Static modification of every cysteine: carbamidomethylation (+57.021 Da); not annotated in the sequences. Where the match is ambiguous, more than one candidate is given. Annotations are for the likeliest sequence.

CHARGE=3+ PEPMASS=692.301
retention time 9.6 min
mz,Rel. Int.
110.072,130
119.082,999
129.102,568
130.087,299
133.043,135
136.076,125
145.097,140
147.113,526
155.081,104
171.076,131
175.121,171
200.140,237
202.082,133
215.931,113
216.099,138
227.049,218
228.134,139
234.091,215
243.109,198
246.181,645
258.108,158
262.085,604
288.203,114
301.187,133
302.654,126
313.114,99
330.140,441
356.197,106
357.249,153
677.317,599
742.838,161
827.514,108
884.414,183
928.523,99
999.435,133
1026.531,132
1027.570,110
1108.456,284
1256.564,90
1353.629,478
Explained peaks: {"147.113": "y1", "246.181": "y2", "884.414": "y7", "999.435": "y8", "1256.564": "y11", "1353.629": "y12", "677.317": "y12 2+", "742.838": "y13 2+", "262.085": "b2", "129.102": "y1-H2O", "130.087": "y1-NH3", "234.091": "a2", "155.081": "internal PG", "202.082": "internal SN", "243.109": "internal NQ", "258.108": "internal EQ", "330.140": "internal SNQ", "110.072": "immonium H", "133.043": "immonium C(cam)"}
Interpretation: TCSNQMPGSLDHEEQDVK
Probability correct: 90%
Lower-ranked matches: none found
Mods: only the fixed ones
Calculated mass: 2073.8732 Da
Cleavages seen: 8 of 17
Protein match: Alpha-galactosidase (LOC100831756, I1I514)
Protein positions: 149-166
Species: Brachypodium distachyon
Measured neutral mass: 2073.881 Da
Residues whose order the peaks leave open: T1-C2, S3-Q5, G8-L10, H12-D16

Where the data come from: The origin of the sample is Brachypodium distachyon. Co-IP eluates run briefly on 12.5% SDS-PAGE, excised as single band, reduced, alkylated, in-gel trypsin digested; nanoLC on C18 PepMap 25 cm, 30 min gradient; Q Exactive HF-X top-15 DDA with HCD. Sample details: material: leaf; health: healthy; extract: co-immunoprecipitation eluate, in-gel trypsin digest. Cleavage enzyme: trypsin. Which fragmentation method? HCD.